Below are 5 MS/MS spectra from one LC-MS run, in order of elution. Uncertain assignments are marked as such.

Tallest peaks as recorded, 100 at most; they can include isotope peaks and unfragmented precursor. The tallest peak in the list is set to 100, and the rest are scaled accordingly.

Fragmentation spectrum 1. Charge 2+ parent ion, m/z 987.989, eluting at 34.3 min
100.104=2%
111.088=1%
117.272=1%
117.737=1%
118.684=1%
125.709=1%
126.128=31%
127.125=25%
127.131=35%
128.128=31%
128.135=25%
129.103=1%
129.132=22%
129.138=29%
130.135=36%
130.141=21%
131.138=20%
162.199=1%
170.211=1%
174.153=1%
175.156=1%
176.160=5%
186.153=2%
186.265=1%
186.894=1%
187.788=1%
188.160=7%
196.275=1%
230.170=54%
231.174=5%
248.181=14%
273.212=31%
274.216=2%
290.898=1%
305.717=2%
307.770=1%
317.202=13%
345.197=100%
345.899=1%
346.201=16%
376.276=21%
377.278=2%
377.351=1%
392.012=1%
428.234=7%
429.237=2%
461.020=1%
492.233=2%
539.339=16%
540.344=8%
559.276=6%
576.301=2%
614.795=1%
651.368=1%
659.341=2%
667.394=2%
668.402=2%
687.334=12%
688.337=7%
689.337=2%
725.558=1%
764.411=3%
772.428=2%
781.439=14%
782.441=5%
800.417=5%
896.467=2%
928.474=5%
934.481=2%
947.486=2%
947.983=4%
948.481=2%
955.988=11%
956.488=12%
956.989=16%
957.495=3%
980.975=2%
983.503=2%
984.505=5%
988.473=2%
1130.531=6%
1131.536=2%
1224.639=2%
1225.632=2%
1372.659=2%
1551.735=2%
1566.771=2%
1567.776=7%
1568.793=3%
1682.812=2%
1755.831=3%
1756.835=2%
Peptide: (tmt)-N(deam)M(ox)MQIQSDNQYK(tmt)
Assignment confidence: favoured
Other contenders: nothing close
Fragment assignments:
- 126.128: tag reporter
- 127.125: tag reporter
- 127.131: tag reporter
- 128.128: tag reporter
- 128.135: tag reporter
- 129.132: tag reporter
- 129.138: tag reporter
- 130.135: tag reporter
- 130.141: tag reporter
- 131.138: tag reporter
- 230.170: whole tag
- 231.174: whole tag iso1
- 317.202: a1
- 345.197: b1
- 346.201: b1 iso1
- 376.276: y1
- 377.278: y1 iso1
- 428.234: b2-CH4SO
- 429.237: b2-CH4SO iso1
- 492.233: b2
- 539.339: y2
- 540.344: y2 iso1
- 559.276: b3-CH4SO
- 667.394: y3
- 687.334: b4-CH4SO
- 688.337: b4-CH4SO iso1
- 689.337: b4-CH4SO iso2
- 764.411: y4-NH3
- 781.439: y4
- 782.441: y4 iso1
- 800.417: b5-CH4SO
- 896.467: y5
- 928.474: b6-CH4SO
- 955.988: precursor-CH4SO++
- 956.488: precursor-CH4SO++ iso1
- 956.989: precursor-CH4SO++ iso2
- 957.495: precursor-CH4SO++ iso3
- 983.503: y6
- 1130.531: b8-CH4SO
- 1131.536: b8-CH4SO iso1
- 1224.639: y8
- 1225.632: y8 iso1
- 1566.771: y11-CH4SO

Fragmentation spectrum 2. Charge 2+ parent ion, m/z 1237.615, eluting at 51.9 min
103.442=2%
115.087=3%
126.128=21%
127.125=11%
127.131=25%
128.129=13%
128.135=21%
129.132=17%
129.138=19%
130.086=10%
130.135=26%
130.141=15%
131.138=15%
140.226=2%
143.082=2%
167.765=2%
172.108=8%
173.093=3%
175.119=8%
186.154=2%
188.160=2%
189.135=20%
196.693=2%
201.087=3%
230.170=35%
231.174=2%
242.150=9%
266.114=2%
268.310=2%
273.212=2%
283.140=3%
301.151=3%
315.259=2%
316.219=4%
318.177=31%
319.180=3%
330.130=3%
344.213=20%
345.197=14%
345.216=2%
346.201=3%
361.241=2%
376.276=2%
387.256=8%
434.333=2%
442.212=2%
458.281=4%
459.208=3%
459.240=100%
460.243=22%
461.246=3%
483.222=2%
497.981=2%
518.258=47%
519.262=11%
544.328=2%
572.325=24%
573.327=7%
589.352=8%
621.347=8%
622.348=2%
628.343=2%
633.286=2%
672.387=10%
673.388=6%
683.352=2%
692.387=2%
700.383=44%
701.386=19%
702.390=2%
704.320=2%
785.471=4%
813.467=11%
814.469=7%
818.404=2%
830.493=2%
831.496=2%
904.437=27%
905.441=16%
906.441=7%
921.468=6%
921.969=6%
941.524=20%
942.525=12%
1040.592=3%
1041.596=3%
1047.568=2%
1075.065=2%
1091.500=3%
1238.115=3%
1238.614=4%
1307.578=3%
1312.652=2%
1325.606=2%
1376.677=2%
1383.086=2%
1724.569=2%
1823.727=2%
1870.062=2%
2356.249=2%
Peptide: (tmt)-NDLQLQVQSEADSLADAEE(me)R
Assignment confidence: favoured
Other contenders: (tmt)-NDLQLQVQSEADSLADAEER(me) (outside chance)
Positional isomers that this scan does not fully resolve.
Fragment assignments, assuming the first:
- 126.128: tag reporter
- 127.125: tag reporter
- 127.131: tag reporter
- 128.129: tag reporter
- 128.135: tag reporter
- 129.132: tag reporter
- 129.138: tag reporter
- 130.135: tag reporter
- 130.141: tag reporter
- 131.138: tag reporter
- 173.093: int. EA-CO
- 175.119: y1
- 201.087: int. EA
- 230.170: whole tag
- 231.174: whole tag iso1
- 242.150: int. LQ
- 301.151: y2-NH3
- 316.219: a1
- 318.177: y2
- 319.180: y2 iso1
- 344.213: b1
- 345.216: b1 iso1
- 442.212: b2-NH3
- 459.240: b2
- 460.243: b2 iso1
- 461.246: b2 iso2
- 518.258: y4
- 519.262: y4 iso1
- 544.328: a3
- 572.325: b3
- 573.327: b3 iso1
- 633.286: y5
- 672.387: a4
- 673.388: a4 iso1
- 683.352: b4-NH3
- 700.383: b4
- 701.386: b4 iso1
- 702.390: b4 iso2
- 704.320: y6
- 785.471: a5
- 813.467: b5
- 814.469: b5 iso1
- 904.437: y8
- 905.441: y8 iso1
- 906.441: y8 iso2
- 941.524: b6
- 942.525: b6 iso1
- 1040.592: b7
- 1041.596: b7 iso1

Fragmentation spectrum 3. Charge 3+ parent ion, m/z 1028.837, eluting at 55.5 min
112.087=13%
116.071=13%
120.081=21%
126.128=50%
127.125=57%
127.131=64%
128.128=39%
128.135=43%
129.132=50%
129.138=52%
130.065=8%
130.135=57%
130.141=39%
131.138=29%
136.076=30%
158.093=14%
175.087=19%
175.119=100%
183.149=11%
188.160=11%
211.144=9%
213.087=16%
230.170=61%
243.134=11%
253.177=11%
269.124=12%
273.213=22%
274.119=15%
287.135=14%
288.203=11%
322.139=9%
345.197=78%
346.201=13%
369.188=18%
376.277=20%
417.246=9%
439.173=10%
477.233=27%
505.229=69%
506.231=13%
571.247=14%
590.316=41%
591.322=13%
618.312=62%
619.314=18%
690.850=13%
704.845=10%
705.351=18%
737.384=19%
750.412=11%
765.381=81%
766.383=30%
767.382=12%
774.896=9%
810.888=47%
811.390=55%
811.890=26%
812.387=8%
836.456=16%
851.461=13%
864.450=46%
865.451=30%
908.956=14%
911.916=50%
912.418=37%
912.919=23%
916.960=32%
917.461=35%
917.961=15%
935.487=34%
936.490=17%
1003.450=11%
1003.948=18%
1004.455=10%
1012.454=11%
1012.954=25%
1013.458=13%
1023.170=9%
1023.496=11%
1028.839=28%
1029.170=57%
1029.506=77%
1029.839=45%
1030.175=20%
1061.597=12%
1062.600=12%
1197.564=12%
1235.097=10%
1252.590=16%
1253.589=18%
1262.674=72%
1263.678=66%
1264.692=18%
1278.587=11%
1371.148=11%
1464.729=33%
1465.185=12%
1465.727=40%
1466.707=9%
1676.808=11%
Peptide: (tmt)-DC(cam)IFVAW(ox)DRPDSDGGSPITGYLIER
Assignment confidence: favoured
Other contenders: nothing close
Fragment assignments:
- 112.087: Imm-R-NH3
- 120.081: Imm-F
- 126.128: tag reporter
- 127.125: tag reporter
- 127.131: tag reporter
- 128.128: tag reporter
- 128.135: tag reporter
- 129.132: tag reporter
- 129.138: tag reporter
- 130.135: tag reporter
- 130.141: tag reporter
- 131.138: tag reporter
- 136.076: Imm-Y
- 158.093: y1-NH3
- 175.119: y1
- 183.149: int. PI-CO
- 211.144: int. PI
- 213.087: int. PD
- 230.170: whole tag
- 243.134: int. IE
- 274.119: int. AW(ox)
- 287.135: y2-NH3
- 322.139: int. TGY
- 345.197: b1
- 346.201: b1 iso1
- 369.188: int. DRP
- 417.246: y3
- 477.233: a2
- 505.229: b2
- 506.231: b2 iso1
- 590.316: a3
- 591.322: a3 iso1
- 618.312: b3
- 619.314: b3 iso1
- 704.845: b9++
- 737.384: a4
- 750.412: y6
- 765.381: b4
- 766.383: b4 iso1
- 767.382: b4 iso2
- 810.888: b11++
- 811.390: b11++ iso1
- 811.890: b11++ iso2
- 812.387: b11++ iso3
- 836.456: a5
- 851.461: y7
- 864.450: b5
- 865.451: b5 iso1
- 911.916: b13++
- 912.418: b13++ iso1
- 912.919: b13++ iso2
- 916.960: y17++
- 917.461: y17++ iso1
- 917.961: y17++ iso2
- 935.487: b6
- 936.490: b6 iso1
- 1003.450: b16-H2O++
- 1003.948: b16-NH3++
- 1004.455: b16-NH3++ iso1
- 1012.454: b16++
- 1012.954: b16++ iso1
- 1013.458: b16++ iso2
- 1023.170: precursor-NH3+++
- 1023.496: precursor-NH3+++ iso1
- 1028.839: precursor+++
- 1029.170: precursor+++ iso1
- 1029.506: precursor+++ iso2
- 1029.839: precursor+++ iso3
- 1061.597: y9
- 1062.600: y9 iso1
- 1252.590: b8
- 1253.589: b8 iso1
- 1262.674: y12
- 1263.678: y12 iso1
- 1264.692: y12 iso2
- 1464.729: y14
- 1465.727: y14 iso1
- 1676.808: y16

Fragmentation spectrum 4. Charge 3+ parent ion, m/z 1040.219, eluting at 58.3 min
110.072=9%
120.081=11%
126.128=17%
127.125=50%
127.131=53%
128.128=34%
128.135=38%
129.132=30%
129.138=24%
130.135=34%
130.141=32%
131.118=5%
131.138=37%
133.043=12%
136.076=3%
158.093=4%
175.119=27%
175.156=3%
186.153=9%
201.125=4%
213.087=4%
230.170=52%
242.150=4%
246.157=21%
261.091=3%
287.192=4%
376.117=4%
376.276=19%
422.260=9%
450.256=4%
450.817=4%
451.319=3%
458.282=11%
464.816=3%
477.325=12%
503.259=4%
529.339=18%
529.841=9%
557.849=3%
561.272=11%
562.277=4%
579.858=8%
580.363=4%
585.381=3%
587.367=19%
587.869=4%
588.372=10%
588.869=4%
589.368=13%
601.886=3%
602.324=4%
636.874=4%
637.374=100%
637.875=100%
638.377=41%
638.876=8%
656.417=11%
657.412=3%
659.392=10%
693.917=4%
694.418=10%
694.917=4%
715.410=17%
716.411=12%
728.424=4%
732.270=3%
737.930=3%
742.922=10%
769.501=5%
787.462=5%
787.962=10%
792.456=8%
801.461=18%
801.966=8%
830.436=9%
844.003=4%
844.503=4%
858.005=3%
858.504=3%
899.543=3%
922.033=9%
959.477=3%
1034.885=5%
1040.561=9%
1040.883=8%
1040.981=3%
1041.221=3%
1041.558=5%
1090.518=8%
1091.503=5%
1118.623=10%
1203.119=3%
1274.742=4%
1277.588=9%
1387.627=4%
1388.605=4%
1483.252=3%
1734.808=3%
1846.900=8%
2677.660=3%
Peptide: (tmt)-K(succ)K(tmt)LETDISQIQGEMEDIVQEAR
Assignment confidence: probable
Other contenders: nothing close
Backbone bonds with an ion: 17 of 21 | Residues whose order the peaks leave open: K2-L3, S8-Q9, G12-E13, Q19-E20
Fragment assignments:
- 126.128: tag reporter
- 127.125: tag reporter
- 127.131: tag reporter
- 128.128: tag reporter
- 128.135: tag reporter
- 129.132: tag reporter
- 129.138: tag reporter
- 130.135: tag reporter
- 130.141: tag reporter
- 131.138: tag reporter
- 158.093: y1-NH3
- 175.119: y1
- 201.125: int. IS
- 230.170: whole tag
- 242.150: int. QI
- 246.157: y2
- 261.091: int. EM
- 376.117: int. MED
- 458.282: b1
- 464.816: b3++
- 503.259: y4
- 529.339: b4++
- 529.841: b4++ iso1
- 579.858: b5++
- 580.363: b5++ iso1
- 602.324: y5
- 637.374: b6++
- 637.875: b6++ iso1
- 638.377: b6++ iso2
- 638.876: b6++ iso3
- 693.917: b7++
- 715.410: y6
- 716.411: y6 iso1
- 728.424: b8-H2O++
- 792.456: b9-H2O++
- 801.461: b9++
- 801.966: b9++ iso1
- 830.436: y7
- 858.005: b10++
- 858.504: b10++ iso1
- 922.033: b11++
- 959.477: y8
- 1090.518: y9
- 1387.627: y12-NH3

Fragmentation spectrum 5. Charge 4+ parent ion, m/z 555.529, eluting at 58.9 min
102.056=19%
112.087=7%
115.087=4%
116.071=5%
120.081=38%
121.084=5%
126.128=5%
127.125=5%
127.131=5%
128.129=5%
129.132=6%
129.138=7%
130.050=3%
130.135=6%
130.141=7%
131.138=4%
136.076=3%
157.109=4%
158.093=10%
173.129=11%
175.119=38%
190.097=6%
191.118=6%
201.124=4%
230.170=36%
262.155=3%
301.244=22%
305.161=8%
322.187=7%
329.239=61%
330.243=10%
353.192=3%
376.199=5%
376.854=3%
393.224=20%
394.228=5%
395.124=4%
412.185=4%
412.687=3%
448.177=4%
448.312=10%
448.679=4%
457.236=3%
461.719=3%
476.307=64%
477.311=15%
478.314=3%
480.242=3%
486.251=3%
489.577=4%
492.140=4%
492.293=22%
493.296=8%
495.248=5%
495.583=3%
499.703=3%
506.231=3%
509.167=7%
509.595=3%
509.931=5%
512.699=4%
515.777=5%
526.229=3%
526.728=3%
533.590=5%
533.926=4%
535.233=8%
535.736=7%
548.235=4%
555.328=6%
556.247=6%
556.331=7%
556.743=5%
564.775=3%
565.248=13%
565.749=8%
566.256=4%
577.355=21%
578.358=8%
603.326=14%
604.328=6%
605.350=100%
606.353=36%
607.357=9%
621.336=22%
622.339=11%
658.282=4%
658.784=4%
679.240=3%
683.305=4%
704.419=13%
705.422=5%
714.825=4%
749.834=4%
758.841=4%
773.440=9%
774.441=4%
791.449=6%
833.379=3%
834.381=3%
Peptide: (tmt)-VFEVSLADLQNDEVAFR with a calcium ion in place of two protons (+37.947 Da); the site is not settled
Assignment confidence: probable
Other contenders: nothing close
Fragment assignments:
- 102.056: Imm-E
- 112.087: Imm-R-NH3
- 120.081: Imm-F
- 121.084: Imm-F iso1
- 126.128: tag reporter
- 127.125: tag reporter
- 127.131: tag reporter
- 128.129: tag reporter
- 129.132: tag reporter
- 129.138: tag reporter
- 130.135: tag reporter
- 130.141: tag reporter
- 131.138: tag reporter
- 157.109: y1-H2O
- 158.093: y1-NH3
- 173.129: int. SL-CO
- 175.119: y1
- 201.124: int. SL
- 230.170: whole tag
- 301.244: a1
- 305.161: y2-NH3
- 322.187: y2
- 329.239: b1
- 330.243: b1 iso1
- 376.199: y3-NH3
- 393.224: y3
- 394.228: y3 iso1
- 395.124: int. D(ca)LQ
- 448.312: a2
- 476.307: b2
- 477.311: b2 iso1
- 478.314: b2 iso2
- 492.293: y4
- 493.296: y4 iso1
- 509.167: int. D(ca)LQN
- 577.355: a3
- 578.358: a3 iso1
- 603.326: y5-H2O
- 604.328: y5-H2O iso1
- 605.350: b3
- 606.353: b3 iso1
- 607.357: b3 iso2
- 621.336: y5
- 622.339: y5 iso1
- 658.282: y11++
- 658.784: y11++ iso1
- 704.419: b4
- 705.422: b4 iso1
- 714.825: y12++
- 749.834: y13-NH3++
- 773.440: b5-H2O
- 774.441: b5-H2O iso1
- 791.449: b5
- 833.379: y7-NH3
- 834.381: y7-NH3 iso1

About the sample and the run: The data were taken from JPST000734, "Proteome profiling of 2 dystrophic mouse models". Source organism: Mus musculus. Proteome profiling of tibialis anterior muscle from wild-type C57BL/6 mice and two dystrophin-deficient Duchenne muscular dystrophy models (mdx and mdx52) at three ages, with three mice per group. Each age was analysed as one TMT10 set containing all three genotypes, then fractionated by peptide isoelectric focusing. Sample details: strain: C57BL/6 background; material: tibialis anterior muscle; health: mixed: healthy and Duchenne muscular dystrophy models; time: 80 weeks of age; multiplexed genotypes: wild type, mdx, mdx52 (3 mice each); fraction: IEF fraction 12. Protein cleavage by trypsin. Fragmentation: HCD; instrument: Q Exactive.